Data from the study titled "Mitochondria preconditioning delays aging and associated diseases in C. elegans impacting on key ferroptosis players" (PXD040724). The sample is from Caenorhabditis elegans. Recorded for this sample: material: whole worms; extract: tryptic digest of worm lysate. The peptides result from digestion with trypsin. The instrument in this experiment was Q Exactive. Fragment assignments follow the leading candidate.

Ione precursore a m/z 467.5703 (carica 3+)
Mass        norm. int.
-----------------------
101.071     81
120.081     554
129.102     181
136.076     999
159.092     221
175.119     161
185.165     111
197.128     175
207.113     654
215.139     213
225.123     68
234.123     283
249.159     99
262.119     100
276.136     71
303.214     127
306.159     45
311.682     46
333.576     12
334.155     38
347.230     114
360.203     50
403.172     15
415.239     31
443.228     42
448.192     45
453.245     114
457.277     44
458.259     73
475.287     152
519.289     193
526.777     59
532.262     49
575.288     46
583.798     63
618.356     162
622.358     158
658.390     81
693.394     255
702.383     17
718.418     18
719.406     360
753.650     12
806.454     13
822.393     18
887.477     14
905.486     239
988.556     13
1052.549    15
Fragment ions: y1 = 175.119, y2 = 303.214, y4 = 519.289, y5 = 618.356, y6 = 719.406, y6++ = 360.203, y7 = 905.486, y7++ = 453.245, y8 = 1052.549, y8++ = 526.777, y9++ = 583.798, y6-NH3 = 702.383, y7-H2O = 887.477, y9-NH3++ = 575.288, a2 = 207.113, internal-NF-CO = 234.123, internal-NF = 262.119, internal-FW-CO = 306.159, internal-FW = 334.155, immonium F = 120.081, immonium Y = 136.076, immonium W = 159.092
Assignment: AYNFWTVSEKR
Est. probability: 99%
Formula: C65H93N17O18; Precursor error: +0.4 ppm; Intensity explained: 67%; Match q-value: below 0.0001; Measured neutral mass: 1399.689 Da; Residues the ladder does not order: A1-Y2, S8-E9